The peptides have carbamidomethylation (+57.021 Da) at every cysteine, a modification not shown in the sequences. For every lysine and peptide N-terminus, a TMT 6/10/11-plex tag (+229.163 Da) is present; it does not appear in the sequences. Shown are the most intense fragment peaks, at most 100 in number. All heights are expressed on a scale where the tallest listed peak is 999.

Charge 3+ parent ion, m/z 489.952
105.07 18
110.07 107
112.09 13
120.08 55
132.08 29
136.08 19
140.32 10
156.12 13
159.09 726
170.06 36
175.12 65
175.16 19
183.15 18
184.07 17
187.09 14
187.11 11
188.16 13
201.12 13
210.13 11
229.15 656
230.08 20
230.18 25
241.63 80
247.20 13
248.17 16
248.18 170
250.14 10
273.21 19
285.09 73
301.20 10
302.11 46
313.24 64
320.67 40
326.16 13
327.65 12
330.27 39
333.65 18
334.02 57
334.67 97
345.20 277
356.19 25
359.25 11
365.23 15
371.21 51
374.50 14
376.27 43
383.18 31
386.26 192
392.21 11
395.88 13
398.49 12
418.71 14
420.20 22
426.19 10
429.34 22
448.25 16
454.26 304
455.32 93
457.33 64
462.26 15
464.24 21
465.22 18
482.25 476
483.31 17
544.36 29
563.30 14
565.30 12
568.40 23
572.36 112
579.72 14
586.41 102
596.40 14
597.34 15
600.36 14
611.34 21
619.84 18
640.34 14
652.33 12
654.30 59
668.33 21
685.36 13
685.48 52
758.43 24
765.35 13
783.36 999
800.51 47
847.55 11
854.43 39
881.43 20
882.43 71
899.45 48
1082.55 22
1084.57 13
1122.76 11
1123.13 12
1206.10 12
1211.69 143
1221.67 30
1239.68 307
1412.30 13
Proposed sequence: DHWDVKPL - 98%
Calculated monoisotopic mass: 1466.8287 Da | Protein: Aspartyl aminopeptidase (NEMVEDRAFT_v1g238321, A7RHL4) | Protein's organism: Nematostella vectensis | Measured neutral mass: 1466.834 Da
Annotated peaks:
110.07 → imm. H
159.09 → imm. W
229.15 → y2
241.63 → b2^2+
302.11 → internal WD
334.67 → b3^2+
345.20 → b1
383.18 → b4-H2O^2+
429.34 → internal VK-CO
454.26 → a2
455.32 → internal KP
457.33 → internal VK
464.24 → b2-H2O
482.25 → b2
568.40 → y3-H2O
572.36 → internal DVK
586.41 → y3
611.34 → b6-H2O^2+
640.34 → a3
668.33 → b3
685.48 → y4
758.43 → internal WDVK
765.35 → b4-H2O
783.36 → b4
800.51 → y5
854.43 → a5
882.43 → b5
1211.69 → a6
1221.67 → b6-H2O
1239.68 → b6

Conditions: Sample: Nematostella vectensis. Experimental condition: material: decellularized mesoglea (extracellular matrix). Proteolytic enzyme: trypsin. Which instrument? Q Exactive.